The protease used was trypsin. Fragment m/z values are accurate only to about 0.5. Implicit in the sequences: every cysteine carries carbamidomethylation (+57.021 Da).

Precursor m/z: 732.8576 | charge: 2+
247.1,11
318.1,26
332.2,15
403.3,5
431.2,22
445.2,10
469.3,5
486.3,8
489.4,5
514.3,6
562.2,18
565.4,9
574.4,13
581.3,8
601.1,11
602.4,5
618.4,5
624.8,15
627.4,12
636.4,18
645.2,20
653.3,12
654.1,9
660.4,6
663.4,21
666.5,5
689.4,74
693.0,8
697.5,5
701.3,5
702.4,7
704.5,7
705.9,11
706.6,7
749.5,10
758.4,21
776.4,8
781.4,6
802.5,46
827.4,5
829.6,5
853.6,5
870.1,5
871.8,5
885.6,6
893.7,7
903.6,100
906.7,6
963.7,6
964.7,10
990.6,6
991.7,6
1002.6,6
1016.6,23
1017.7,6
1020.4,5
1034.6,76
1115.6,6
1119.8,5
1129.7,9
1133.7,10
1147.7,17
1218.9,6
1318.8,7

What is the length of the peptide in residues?
It has 13 residues.

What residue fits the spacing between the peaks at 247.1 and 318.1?
Peak-to-peak difference 71.0; matches alanine (A), residue mass 71.0.

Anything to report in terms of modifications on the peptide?
No reportable modification.

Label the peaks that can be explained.
y3 +NAK: 332.2
y4 +I: 445.2
y5 +E: 574.4
y6 +D: 689.4
y7 +I: 802.5
y8 +T: 903.6
y9 +M: 1034.6
y10 +L: 1147.7
b2 +DM: 247.1
b3 +A: 318.1
b4 +L: 431.2
b5 +M: 562.2
b6 +T: 663.4
b7 +I: 776.4
b9 +DE: 1020.4
b10 +I: 1133.7
b12 +NA: 1318.8
y8-18: 885.6
y9-18: 1016.6
y10-18: 1129.7
y10-18(2+): 565.4
y11-18(2+): 601.1
b7-18: 758.4
b9-18: 1002.6
b10-18: 1115.6
a4: 403.3
y9-18 13C: 1017.7

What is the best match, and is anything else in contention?
DMALMTIDEINAK
Estimated probability: 0.99
Other contenders: none in contention

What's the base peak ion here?
m/z 903.6 represents y8, namely the last 8 residues (TIDEINAK), charge 1+.

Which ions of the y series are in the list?
y3, y4, y5, y6, y7, y8, y9 and y10.

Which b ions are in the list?
b2, b3, b4, b5, b6, b7, b9, b10 and b12.